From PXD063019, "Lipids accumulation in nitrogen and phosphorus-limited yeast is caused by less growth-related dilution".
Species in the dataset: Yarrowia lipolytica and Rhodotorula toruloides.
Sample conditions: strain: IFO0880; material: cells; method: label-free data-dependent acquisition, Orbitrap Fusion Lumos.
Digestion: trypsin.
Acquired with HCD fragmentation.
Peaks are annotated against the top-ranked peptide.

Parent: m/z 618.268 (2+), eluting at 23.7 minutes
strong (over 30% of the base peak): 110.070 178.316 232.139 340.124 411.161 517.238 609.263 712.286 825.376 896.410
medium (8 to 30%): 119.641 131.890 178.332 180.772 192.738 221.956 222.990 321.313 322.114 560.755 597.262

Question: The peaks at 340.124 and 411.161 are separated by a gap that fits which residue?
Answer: The residue mass of alanine (A) is 71.037, which matches the gap of 71.037.

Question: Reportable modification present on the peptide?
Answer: No modification to report.

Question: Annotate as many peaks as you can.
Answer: [(232.14, "y(2) +GR"), (597.26, "y(5) +SYD"), (712.29, "y(6) +D"), (825.38, "y(7) +L"), (896.41, "y(8) +A"), (517.24, "y(9)++ +H"), (560.76, "y(10)++ +S"), (340.12, "b(3) +DSH"), (411.16, "b(4) +A"), (322.11, "b(3)-H2O"), (609.26, "precursor-H2O++"), (110.07, "H immonium")]

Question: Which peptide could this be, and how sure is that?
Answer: DSHALDSYDGR [confident]

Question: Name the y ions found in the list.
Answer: y2, y5, y6, y7, y8, y9 and y10.